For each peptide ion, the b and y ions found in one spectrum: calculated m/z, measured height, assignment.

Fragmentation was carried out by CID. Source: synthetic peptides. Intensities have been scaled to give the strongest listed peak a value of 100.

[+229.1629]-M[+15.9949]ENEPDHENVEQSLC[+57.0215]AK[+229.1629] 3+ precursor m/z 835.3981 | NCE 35
377.206,"31" = b1
607.344,"5" = y3
785.338,"69" = b11++
807.460,"79" = y5
849.367,"38" = b12++
878.430,"26" = y13++
892.883,"18" = b13++
935.518,"64" = y6
942.952,"3" = y14++
949.425,"23" = b14++
961.413,"26" = b6
999.973,"5" = y15++
1029.441,"21" = b15++
1064.561,"100" = y7
1098.472,"10" = b7
1163.629,"21" = y8
1227.515,"5" = b8
1277.672,"26" = y9
1341.558,"3" = b9
1406.715,"8" = y10
1440.626,"3" = b10

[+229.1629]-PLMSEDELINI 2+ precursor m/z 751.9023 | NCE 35
246.145,"24" = y2
359.229,"10" = y3
440.307,"8" = b2
472.313,"4" = y4
571.348,"12" = b3
601.356,"4" = y5
658.380,"4" = b4
716.383,"8" = y6
787.422,"6" = b5
902.449,"4" = b6
932.457,"6" = y8
1031.492,"26" = b7
1063.498,"2" = y9
1144.576,"62" = b8
1257.660,"100" = b9
1371.703,"2" = b10

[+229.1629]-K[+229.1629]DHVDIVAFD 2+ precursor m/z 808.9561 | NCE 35
352.150,"7" = y3
527.308,"58" = b5++
564.303,"2" = y5
583.850,"48" = b6++
587.428,"2" = b1
633.385,"75" = b7++
668.903,"100" = b8++
702.455,"22" = b2
742.437,"30" = b9++
839.514,"2" = b3
915.457,"9" = y8
938.582,"2" = b4
1053.609,"4" = b5
1166.693,"1" = b6
1265.762,"1" = b7

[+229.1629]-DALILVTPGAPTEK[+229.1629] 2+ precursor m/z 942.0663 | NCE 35
345.197,"9" = b1
376.276,"14" = y1
416.234,"24" = b2
505.318,"4" = y2
529.318,"68" = b3
606.366,"2" = y3
642.402,"100" = b4
703.419,"52" = y4
755.486,"99" = b5
774.456,"12" = y5
831.477,"25" = y6
854.555,"88" = b6
928.530,"63" = y7
955.603,"75" = b7
1029.578,"93" = y8
1109.677,"4" = b9
1128.646,"49" = y9
1180.714,"11" = b10
1241.730,"48" = y10
1354.814,"17" = y11
1467.898,"4" = y12
1507.857,"2" = b13
1538.936,"4" = y13

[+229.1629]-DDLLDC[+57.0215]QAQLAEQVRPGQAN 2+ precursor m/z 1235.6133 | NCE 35
345.197,"2" = b1
460.224,"33" = b2
486.231,"3" = y5
573.308,"13" = b3
642.332,"8" = y6
686.392,"16" = b4
741.400,"3" = y7
801.419,"100" = b5
835.407,"2" = y15++
869.459,"11" = y8
961.450,"5" = b6
993.002,"19" = b15++
998.501,"10" = y9
1069.538,"17" = y10
1089.508,"14" = b7
1134.068,"20" = b18++
1160.546,"16" = b8
1169.587,"22" = b19++
1182.623,"12" = y11
1288.604,"20" = b9
1310.681,"5" = y12
1381.718,"9" = y13
1401.688,"17" = b10
1472.725,"15" = b11
1509.777,"3" = y14
1601.768,"15" = b12
1669.807,"35" = y15
1729.826,"6" = b13
1784.834,"8" = y16
1828.895,"9" = b14
1897.918,"3" = y17
1984.996,"8" = b15

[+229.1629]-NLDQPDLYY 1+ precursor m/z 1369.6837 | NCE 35
457.297,"9" = b2
458.229,"4" = y3
572.324,"96" = b3
573.255,"56" = y4
670.308,"1" = y5
700.383,"60" = b4
797.435,"3" = b5
798.367,"4" = y6
912.462,"63" = b6
913.394,"100" = y7
1025.547,"29" = b7
1026.478,"72" = y8
1188.610,"26" = b8

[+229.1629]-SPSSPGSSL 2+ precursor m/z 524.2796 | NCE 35
219.134,"12" = y2
306.166,"1" = y3
317.202,"4" = b1
460.240,"97" = y5
501.287,"9" = b3
547.272,"7" = y6
588.319,"100" = b4
731.357,"2" = y8
742.393,"5" = b6
829.425,"24" = b7
916.457,"2" = b8

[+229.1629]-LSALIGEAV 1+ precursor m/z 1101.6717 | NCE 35
343.254,"6" = b1
430.286,"17" = b2
501.323,"42" = b3
614.407,"89" = b4
727.492,"92" = b5
784.513,"36" = b6
913.556,"100" = b7
984.593,"92" = b8

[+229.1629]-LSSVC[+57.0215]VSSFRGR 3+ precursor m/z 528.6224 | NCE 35
175.119,"11" = y1
232.140,"21" = y2
268.159,"5" = y4++
311.675,"11" = y5++
343.254,"48" = b1
355.191,"18" = y6++
388.242,"11" = y3
404.725,"13" = y7++
430.286,"11" = b2
484.740,"25" = y8++
517.318,"66" = b3
534.274,"7" = y9++
535.310,"5" = y4
577.790,"8" = y10++
616.387,"100" = b4
621.306,"95" = y11++
622.342,"38" = y5
676.863,"39" = b10++
705.374,"67" = b11++
709.374,"28" = y6
776.417,"59" = b5
808.442,"10" = y7
875.486,"15" = b6
962.518,"7" = b7
968.473,"2" = y8
1049.550,"2" = b8

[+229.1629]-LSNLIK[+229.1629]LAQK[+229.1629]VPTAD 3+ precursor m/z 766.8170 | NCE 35
343.254,"11" = b1
403.182,"19" = y4
430.286,"8" = b2
502.251,"8" = y5
529.806,"3" = y8++
544.329,"19" = b3
564.381,"65" = b6++
586.348,"5" = y9++
620.923,"43" = b7++
656.442,"70" = b8++
657.413,"38" = b4
720.471,"51" = b9++
770.497,"11" = b5
821.519,"35" = y11++
859.509,"16" = y6
878.061,"14" = y12++
899.100,"49" = b10++
935.082,"38" = y13++
948.634,"100" = b11++
978.598,"35" = y14++
987.567,"16" = y7
997.161,"5" = b12++
1058.604,"24" = y8
1083.203,"3" = b14++
1127.755,"5" = b6
1171.688,"11" = y9
1240.839,"3" = b7
1311.876,"3" = b8

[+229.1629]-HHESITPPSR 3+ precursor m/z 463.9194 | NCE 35
131.579,"1" = y2++
175.119,"6" = y1
228.632,"11" = y4++
252.648,"16" = b2++
262.151,"1" = y2
279.156,"7" = y5++
317.169,"100" = b3++
335.698,"4" = y6++
359.204,"9" = y3
360.685,"70" = b4++
367.229,"25" = b1
379.214,"1" = y7++
417.227,"27" = b5++
443.735,"13" = y8++
456.257,"78" = y4
467.751,"1" = b6++
504.288,"27" = b2
512.265,"12" = y9++
516.277,"4" = b7++
557.304,"55" = y5
564.804,"2" = b8++
608.320,"3" = b9++
633.331,"9" = b3
670.388,"18" = y6
720.363,"3" = b4
757.420,"42" = y7
833.447,"2" = b5
886.463,"4" = y8
934.494,"2" = b6

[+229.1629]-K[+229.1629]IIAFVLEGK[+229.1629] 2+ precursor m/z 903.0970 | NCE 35
376.276,"33" = y1
387.750,"2" = y5++
433.297,"92" = y2
516.354,"12" = b5++
562.340,"38" = y3
565.889,"17" = b6++
587.428,"100" = b1
609.887,"1" = y9++
622.431,"9" = b7++
675.424,"55" = y4
686.952,"10" = b8++
700.512,"59" = b2
715.463,"8" = b9++
774.492,"43" = y5
813.596,"77" = b3
884.633,"90" = b4
921.561,"38" = y6
992.598,"73" = y7
1031.702,"55" = b5
1105.682,"68" = y8
1130.770,"61" = b6
1218.766,"75" = y9
1243.854,"44" = b7
1372.897,"88" = b8
1429.918,"19" = b9

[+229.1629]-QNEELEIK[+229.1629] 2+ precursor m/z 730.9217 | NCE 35
358.229,"22" = b1
376.276,"59" = y1
472.272,"15" = b2
489.360,"77" = y2
601.314,"51" = b3
618.402,"29" = y3
843.441,"31" = b5
860.529,"35" = y5
972.484,"100" = b6
989.572,"18" = y6
1085.568,"52" = b7
1103.615,"59" = y7

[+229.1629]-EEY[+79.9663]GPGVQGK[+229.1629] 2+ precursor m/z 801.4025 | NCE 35
359.213,"61" = b1
376.276,"35" = y1
407.753,"3" = y6++
433.297,"90" = y2
436.264,"1" = y7++
488.255,"71" = b2
557.778,"1" = y8++
561.356,"100" = y3
622.300,"1" = y9++
660.424,"30" = y4
717.446,"18" = y5
731.285,"67" = b3
788.307,"39" = b4
814.498,"76" = y6
871.520,"89" = y7
885.359,"11" = b5
942.381,"30" = b6
1041.449,"91" = b7
1114.550,"52" = y8
1169.508,"70" = b8
1226.529,"48" = b9
1243.592,"11" = y9